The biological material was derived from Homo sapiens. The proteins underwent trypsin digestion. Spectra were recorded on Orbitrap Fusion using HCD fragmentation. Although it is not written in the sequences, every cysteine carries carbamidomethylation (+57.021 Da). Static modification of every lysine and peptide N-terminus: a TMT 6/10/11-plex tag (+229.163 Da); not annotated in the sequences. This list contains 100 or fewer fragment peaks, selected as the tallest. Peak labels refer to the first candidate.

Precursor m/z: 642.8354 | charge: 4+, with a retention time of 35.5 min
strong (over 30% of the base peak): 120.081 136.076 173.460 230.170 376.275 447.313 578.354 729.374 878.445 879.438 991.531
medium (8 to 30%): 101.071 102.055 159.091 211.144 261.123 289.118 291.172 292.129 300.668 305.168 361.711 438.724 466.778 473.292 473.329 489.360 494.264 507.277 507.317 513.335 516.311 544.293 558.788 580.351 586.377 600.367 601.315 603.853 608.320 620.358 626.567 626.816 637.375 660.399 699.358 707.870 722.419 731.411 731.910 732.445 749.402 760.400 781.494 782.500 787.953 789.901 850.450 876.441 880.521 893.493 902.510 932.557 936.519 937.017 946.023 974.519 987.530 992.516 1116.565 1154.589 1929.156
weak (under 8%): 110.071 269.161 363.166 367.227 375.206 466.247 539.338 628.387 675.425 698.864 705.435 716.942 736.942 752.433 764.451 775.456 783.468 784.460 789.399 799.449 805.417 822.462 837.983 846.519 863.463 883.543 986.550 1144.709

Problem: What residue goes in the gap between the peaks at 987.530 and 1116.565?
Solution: They sit 129.035 apart, and that matches glutamate (E) (residue mass 129.043).

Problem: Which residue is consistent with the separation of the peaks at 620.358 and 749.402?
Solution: Taking the difference yields 129.044, in agreement with glutamate (E), residue mass 129.043.

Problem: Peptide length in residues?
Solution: The peptide is 17 residues long.

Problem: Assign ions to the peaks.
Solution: 376.28 = y1 +K, 513.34 = y2 +H, 600.37 = y3 +S, 760.40 = y4 +C, 987.53 = y6 +NL, 494.26 = y6^2+, 1116.57 = y7 +E, 558.79 = y7^2+, 608.32 = y8^2+ +V, 707.87 = y10^2+ +QA, 789.40 = y11^2+ +Y, 507.28 = b2 +YN, 620.36 = b3 +L, 749.40 = b4 +E, 878.45 = b5 +E, 991.53 = b6 +L, 1154.59 = b7 +Y, 698.86 = y10-H2O^2+, 699.36 = y10-NH3^2+, 850.45 = a5, 363.17 = internal YQA, 101.07 = immonium Q, 102.06 = immonium E, 110.07 = immonium H, 136.08 = immonium Y, 230.17 = cleaved tag, 789.90 = y11^2+ 13C

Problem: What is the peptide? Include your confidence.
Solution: {"YNLEELYQAVENLCSHK": "99%"}

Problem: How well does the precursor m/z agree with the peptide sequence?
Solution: The calculated m/z equals 642.8347; accordingly, the error equals +1.1 ppm.

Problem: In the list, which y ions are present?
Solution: y1, y2, y3, y4, y6, y7, y8, y10 and y11.

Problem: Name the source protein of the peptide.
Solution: Cullin-4A (CUL4A, Q13619), residues 81 to 97.

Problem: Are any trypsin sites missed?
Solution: The peptide contains none.